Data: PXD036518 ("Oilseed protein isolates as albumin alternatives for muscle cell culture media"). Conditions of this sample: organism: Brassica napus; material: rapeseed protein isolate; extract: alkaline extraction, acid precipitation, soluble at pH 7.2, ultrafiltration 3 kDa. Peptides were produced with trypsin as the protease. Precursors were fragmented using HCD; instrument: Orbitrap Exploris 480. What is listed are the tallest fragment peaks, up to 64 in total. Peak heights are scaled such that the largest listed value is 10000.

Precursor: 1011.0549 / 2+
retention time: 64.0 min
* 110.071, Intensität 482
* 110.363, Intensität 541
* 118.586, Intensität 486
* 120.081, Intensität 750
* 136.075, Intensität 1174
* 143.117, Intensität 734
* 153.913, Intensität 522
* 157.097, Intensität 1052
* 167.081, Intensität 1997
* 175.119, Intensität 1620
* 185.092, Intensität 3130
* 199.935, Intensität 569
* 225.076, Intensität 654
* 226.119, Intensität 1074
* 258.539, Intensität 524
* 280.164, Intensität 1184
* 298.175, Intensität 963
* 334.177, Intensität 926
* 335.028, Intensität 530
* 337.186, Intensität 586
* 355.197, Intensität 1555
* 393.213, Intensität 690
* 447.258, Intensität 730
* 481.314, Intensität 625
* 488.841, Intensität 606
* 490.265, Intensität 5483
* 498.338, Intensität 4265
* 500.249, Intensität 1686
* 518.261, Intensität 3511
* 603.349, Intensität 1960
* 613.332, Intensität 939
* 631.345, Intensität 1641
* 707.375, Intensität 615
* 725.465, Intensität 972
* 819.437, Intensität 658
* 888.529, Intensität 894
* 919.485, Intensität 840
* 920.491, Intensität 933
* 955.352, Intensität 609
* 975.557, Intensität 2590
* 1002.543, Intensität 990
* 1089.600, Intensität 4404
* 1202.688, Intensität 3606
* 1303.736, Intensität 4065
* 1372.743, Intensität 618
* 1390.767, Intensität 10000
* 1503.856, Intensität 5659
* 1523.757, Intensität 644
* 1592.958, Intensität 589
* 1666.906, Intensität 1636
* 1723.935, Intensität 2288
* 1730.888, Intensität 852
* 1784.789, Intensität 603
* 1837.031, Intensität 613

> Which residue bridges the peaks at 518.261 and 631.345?
gap=113.084; residue=leucine or isoleucine (L/I); residue mass=113.084

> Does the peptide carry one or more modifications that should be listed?
Modifications to report: none.

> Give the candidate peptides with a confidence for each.
- PSLGYISTLNSYNLPILR | 99%

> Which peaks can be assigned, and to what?
136.075 is immonium Y, 157.097 is a2, 167.081 is b2-H2O, 175.119 is y1, 185.092 is b2, 280.164 is b3-H2O, 298.175 is b3, 334.177 is internal LGY, 337.186 is b4-H2O, 355.197 is b4, 447.258 is internal LGYI, 481.314 is y4-NH3, 490.265 is a5, 498.338 is y4, 500.249 is b5-H2O, 518.261 is b5, 603.349 is a6, 613.332 is b6-H2O, 631.345 is b6, 725.465 is y6, 888.529 is y7, 975.557 is y8, 1002.543 is precursor-NH3^2+, 1089.600 is y9, 1202.688 is y10, 1303.736 is y11, 1372.743 is y12-H2O, 1390.767 is y12, 1503.856 is y13, 1523.757 is b14, 1666.906 is y14, 1723.935 is y15, 1837.031 is y16

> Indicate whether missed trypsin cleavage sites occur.
Zero missed sites.